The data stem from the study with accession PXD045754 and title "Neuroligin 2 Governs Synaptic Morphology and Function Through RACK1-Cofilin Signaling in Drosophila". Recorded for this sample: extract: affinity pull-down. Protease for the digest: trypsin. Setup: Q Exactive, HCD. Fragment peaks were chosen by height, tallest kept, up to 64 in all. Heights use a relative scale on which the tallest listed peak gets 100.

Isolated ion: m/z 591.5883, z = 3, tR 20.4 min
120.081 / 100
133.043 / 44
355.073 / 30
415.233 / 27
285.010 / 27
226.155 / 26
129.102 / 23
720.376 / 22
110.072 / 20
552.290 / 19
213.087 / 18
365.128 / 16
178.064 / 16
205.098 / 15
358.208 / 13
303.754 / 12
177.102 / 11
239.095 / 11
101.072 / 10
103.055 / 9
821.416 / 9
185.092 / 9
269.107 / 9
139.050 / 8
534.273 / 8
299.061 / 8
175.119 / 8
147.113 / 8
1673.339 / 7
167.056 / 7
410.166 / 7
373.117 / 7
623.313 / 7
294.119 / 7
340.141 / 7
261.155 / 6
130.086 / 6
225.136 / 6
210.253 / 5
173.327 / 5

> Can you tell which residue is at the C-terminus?
Lysine (K)

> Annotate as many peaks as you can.
imm(Q) 101.072, imm(H) 110.072, imm(F) 120.081, y1-H2O 129.102, y1-NH3 130.086, imm(C(cam)) 133.043, y1 147.113, a2 177.102, int(PD-CO) 185.092, b2 205.098, int(PD) 213.087, y2 261.155, y3 358.208, b3 365.128, int(C[Carbamidomethyl]PD) 373.117, y4 415.233, y5 552.290, y7 720.376, y8 821.416

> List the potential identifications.
FGC[Carbamidomethyl]C[Carbamidomethyl]PDSQTPAHGPNK
Est. probability: 99%